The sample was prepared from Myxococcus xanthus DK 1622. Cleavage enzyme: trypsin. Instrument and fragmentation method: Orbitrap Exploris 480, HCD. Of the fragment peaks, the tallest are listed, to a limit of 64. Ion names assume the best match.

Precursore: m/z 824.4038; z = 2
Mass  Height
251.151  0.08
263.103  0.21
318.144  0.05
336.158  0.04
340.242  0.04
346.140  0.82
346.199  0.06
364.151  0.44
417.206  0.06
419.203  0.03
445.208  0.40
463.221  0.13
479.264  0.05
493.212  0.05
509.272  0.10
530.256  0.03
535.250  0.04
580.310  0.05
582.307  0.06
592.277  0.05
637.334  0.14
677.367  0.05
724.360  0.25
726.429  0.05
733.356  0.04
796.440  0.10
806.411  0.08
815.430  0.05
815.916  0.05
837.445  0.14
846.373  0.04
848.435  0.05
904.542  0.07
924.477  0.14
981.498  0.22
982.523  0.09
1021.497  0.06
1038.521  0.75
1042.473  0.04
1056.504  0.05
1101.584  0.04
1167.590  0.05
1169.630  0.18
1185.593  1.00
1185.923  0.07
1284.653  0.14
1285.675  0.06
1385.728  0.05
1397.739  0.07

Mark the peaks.
509.272 = y(4), 580.310 = y(5), 637.334 = y(6), 724.360 = y(7), 837.445 = y(8), 924.477 = y(9), 981.498 = y(10), 1038.521 = y(11), 1185.593 = y(12), 1284.653 = y(13), 1385.728 = y(14), 263.103 = b(2), 364.151 = b(3), 463.221 = b(4), 1021.497 = y(11)-NH3, 1167.590 = y(12)-H2O, 346.140 = b(3)-H2O, 445.208 = b(4)-H2O, 592.277 = b(5)-H2O, 336.158 = a(3)

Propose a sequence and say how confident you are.
DFTVFGGSLSGAYAQK
ID confidence: 99%
Alternatives: nothing close

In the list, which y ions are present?
y4, y5, y6, y7, y8, y9, y10, y11, y12, y13 and y14.

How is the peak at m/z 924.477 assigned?
You are looking at y(9) at m/z 924.477, which corresponds to the last 9 residues (SLSGAYAQK), charge 1+.